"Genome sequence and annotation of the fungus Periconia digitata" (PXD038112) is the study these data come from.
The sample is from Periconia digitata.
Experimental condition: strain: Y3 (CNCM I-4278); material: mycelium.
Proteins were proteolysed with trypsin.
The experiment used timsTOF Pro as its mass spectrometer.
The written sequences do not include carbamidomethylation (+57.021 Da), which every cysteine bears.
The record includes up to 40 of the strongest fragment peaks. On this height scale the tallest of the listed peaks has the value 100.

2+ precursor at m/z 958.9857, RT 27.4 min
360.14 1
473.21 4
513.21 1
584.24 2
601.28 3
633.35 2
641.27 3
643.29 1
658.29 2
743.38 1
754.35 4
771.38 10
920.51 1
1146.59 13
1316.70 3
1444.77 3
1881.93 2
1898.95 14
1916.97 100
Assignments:
1916.97 precursor
1146.59 y11
771.38 b8
754.35 b8-17
473.21 b4
1316.70 y13
601.28 b6
1444.77 y15
641.27 b7-17
658.29 b7
584.24 b6-17
633.35 y6
743.38 a8
513.21 b5-17
920.51 y9
Peptide call: QCAIGAGLPESTVATTVNK
Certainty: very likely
Modified residues: only the fixed ones | Intensity explained: 90% | Backbone bonds with an ion: 6 of 18 | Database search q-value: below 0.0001 | Protein: acetyl-CoA C-acetyltransferase (PDIGIT_LOCUS2014, A0A9W4U300) | Organism: Periconia digitata